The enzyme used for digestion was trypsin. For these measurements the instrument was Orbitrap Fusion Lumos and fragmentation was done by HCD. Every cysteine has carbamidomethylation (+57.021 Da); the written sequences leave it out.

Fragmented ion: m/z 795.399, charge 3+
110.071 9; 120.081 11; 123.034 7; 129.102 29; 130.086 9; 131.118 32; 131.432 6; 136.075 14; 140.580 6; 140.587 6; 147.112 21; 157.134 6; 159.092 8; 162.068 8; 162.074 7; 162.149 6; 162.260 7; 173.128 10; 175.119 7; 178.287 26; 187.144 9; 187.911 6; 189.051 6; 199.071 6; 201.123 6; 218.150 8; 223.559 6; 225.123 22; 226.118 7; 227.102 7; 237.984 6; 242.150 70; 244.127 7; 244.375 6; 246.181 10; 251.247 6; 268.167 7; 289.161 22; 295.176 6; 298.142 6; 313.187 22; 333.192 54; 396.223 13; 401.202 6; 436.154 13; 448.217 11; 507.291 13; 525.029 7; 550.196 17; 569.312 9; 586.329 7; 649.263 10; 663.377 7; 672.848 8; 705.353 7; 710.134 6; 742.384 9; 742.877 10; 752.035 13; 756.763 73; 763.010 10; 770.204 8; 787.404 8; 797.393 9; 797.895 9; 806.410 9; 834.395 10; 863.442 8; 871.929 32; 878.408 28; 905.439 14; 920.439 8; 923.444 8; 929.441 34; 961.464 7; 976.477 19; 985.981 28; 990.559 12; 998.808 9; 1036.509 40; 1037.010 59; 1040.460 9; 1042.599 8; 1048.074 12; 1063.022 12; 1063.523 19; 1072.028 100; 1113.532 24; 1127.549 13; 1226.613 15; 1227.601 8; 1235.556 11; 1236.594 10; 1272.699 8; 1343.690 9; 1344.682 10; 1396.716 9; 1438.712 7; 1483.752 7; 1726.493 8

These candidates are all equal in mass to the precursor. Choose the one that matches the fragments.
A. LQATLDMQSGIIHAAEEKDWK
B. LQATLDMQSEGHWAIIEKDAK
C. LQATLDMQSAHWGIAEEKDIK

LQATLDMQSGIIHAAEEKDWK, listed as A. Compare the matched b and y ions: 20 for A, 13 for B and 13 for C.

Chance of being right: 99%
Fragment assignments: 1072.028 = y19++; 242.150 = b2; 1037.010 = y18++ isotope; 333.192 = y2; 1036.509 = y18++; 929.441 = y16++; 871.929 = y15++; 129.102 = y1-H2O; 985.981 = y17++; 1113.532 = y9; 313.187 = b3; 225.123 = b2-NH3; 147.112 = y1; 976.477 = y8; 1063.523 = y19-NH3++; 1226.613 = y10; 905.439 = y7; 1127.549 = y20-NH3++; 396.223 = b4-H2O; 1063.022 = y19-H2O++; 448.217 = y3; 834.395 = y6; 742.384 = y13++; 797.895 = y14-NH3++; 1396.716 = y12; 806.410 = y14++; 130.086 = y1-NH3; 110.071 = imm H; 159.092 = imm W; 920.439 = y16-H2O++; 1483.752 = y13; 244.127 = internal KD; 705.353 = y5; 401.202 = internal ATLD; 295.176 = b3-H2O